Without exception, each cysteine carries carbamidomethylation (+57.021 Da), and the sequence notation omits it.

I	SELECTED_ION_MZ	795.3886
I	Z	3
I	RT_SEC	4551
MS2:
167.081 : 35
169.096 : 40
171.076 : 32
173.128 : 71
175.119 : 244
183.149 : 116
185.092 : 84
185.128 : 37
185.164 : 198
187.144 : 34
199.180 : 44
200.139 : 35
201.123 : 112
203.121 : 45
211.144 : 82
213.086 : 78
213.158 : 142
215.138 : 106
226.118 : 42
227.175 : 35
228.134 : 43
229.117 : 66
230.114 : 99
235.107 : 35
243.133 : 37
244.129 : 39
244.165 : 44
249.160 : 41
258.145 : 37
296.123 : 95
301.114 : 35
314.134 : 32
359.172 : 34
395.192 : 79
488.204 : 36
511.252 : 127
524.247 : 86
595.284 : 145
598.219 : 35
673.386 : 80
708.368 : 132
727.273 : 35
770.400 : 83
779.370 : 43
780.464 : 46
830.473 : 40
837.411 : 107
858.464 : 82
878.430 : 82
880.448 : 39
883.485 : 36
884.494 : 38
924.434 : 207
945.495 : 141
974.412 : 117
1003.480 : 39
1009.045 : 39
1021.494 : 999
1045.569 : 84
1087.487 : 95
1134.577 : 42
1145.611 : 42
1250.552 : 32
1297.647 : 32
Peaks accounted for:
* 175.119 = y1
* 524.247 = y4
* 595.284 = y5
* 708.368 = y6
* 837.411 = y7
* 924.434 = y8
* 1021.494 = y9
* 511.252 = y9^2
* 1134.577 = y10
* 1297.647 = y11
* 359.172 = b3
* 974.412 = b8
* 1087.487 = b9
* 1250.552 = b10
* 1003.480 = y9-18
* 203.121 = a2
* 167.081 = internal PS-18
* 183.149 = internal IP-28
* 185.092 = internal PS
* 185.128 = internal LA
* 200.139 = internal VQ-28
* 211.144 = internal IP
* 215.138 = internal EL-28
* 228.134 = internal VQ
* 235.107 = internal AY
* 243.133 = internal EL
* 296.123 = internal PSE-18
* 301.114 = internal QGD
* 314.134 = internal PSE
Putative peptide: MVQGDQWELYIPSELAYGER [90%]
Mods: none
Precursor error: +12.0 ppm
Matched intensity: 60%
Bond coverage: 11 of 19
Protein: peptidylprolyl isomerase (PTTT1_LOCUS29469, A0A8J9S8U2)
Protein positions: 88-107
Species: Phaeodactylum tricornutum
Residues the ladder does not order: M1-Q3, G4-E8, Y17-E19

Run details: This one is from Phaeodactylum tricornutum. Conditions of this sample: material: cells. Cleaved with trypsin. The peptides were measured on Q Exactive Plus.